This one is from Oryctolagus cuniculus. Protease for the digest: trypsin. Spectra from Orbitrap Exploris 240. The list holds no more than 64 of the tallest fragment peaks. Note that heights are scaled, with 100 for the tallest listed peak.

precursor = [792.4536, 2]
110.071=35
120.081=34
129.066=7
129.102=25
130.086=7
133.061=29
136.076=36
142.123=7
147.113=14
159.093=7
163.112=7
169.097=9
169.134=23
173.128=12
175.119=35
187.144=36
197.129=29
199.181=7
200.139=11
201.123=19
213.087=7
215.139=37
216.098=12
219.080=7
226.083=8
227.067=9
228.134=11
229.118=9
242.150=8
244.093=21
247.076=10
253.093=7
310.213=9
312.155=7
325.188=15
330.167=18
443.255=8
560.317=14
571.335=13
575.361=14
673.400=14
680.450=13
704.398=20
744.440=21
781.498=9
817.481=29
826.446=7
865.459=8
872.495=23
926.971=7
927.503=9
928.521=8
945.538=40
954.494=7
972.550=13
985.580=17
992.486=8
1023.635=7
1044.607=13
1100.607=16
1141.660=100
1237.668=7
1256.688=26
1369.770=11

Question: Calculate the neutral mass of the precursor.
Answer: Result 1582.893 Da; calc: (m/z − 1.00728) × 2.

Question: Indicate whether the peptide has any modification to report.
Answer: None.

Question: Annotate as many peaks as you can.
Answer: 175.119 -> y1+ +R, 704.398 -> y6+, 817.481 -> y7+ +L, 945.538 -> y8+ +Q, 1044.607 -> y9+ +V, 1141.660 -> y10+ +P, 571.335 -> y10++, 1256.688 -> y11+ +D, 1369.770 -> y12+ +L, 215.139 -> b2+ +IT, 443.255 -> b4+ +LD, 928.521 -> y8-NH3+, 197.129 -> b2-H2O+, 310.213 -> b3-H2O+, 187.144 -> a2+, 173.128 -> internal SL-CO, 200.139 -> internal VQ-CO, 201.123 -> internal SL, 213.087 -> internal DP, 228.134 -> internal VQ, 229.118 -> internal LD, 242.150 -> internal QL, 312.155 -> internal DPV, 325.188 -> internal PVQ, 330.167 -> internal TLD

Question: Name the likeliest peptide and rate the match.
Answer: ITLDPVQLESSLLR
Confidence: 0.99

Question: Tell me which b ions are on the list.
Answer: b2 and b4.

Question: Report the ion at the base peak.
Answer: The identity of the m/z 1141.660 peak is y10+: the last 10 residues (PVQLESSLLR), charge 1+.

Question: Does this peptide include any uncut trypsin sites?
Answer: None.

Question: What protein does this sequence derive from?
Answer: Actin cross-linking family 7 (MACF1, A0A5F9DUI0), residues 4958 to 4971.